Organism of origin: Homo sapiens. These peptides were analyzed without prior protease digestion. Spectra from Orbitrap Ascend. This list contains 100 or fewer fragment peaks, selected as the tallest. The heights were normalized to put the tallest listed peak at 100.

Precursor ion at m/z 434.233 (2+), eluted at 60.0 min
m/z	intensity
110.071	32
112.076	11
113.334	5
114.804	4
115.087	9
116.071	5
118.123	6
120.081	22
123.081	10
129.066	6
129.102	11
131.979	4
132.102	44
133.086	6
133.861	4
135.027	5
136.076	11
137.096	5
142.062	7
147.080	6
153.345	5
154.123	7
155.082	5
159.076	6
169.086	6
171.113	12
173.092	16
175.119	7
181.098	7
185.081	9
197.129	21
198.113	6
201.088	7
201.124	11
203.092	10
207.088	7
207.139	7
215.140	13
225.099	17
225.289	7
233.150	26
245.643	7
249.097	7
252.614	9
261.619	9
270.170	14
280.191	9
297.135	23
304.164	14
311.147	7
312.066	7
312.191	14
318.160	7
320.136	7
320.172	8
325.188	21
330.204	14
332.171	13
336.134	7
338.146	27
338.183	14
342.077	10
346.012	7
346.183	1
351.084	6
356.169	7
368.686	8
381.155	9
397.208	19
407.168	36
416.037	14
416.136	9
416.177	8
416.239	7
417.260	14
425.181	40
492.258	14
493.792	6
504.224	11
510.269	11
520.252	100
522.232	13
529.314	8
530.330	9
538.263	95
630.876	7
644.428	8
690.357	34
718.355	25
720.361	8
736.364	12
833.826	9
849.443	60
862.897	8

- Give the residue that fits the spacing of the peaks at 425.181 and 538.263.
  The gap amounts to 113.082; the matching residue is leucine or isoleucine (L/I) at residue mass 113.084.

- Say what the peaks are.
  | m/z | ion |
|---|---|
| 110.07 | imm(H) |
| 132.10 | y1 |
| 173.09 | a2 |
| 201.09 | b2 |
| 201.12 | internal-SL |
| 207.09 | internal-HS-18 |
| 215.14 | y2-18 |
| 225.10 | internal-HS |
| 233.15 | y2 |
| 312.19 | y3-18 |
| 318.16 | b6(2+) |
| 320.14 | b3-18 |
| 320.17 | internal-HSL-18 |
| 325.19 | y6-18(2+) |
| 330.20 | y3 |
| 338.15 | b3 |
| 338.18 | internal-HSL |
| 368.69 | b7(2+) |
| 407.17 | b4-18 |
| 425.18 | b4 |
| 510.27 | a5 |
| 520.25 | b5-18 |
| 538.26 | b5 |
| 718.36 | b7-18 |
| 736.36 | b7 |

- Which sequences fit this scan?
  AEHSLPTL (99%)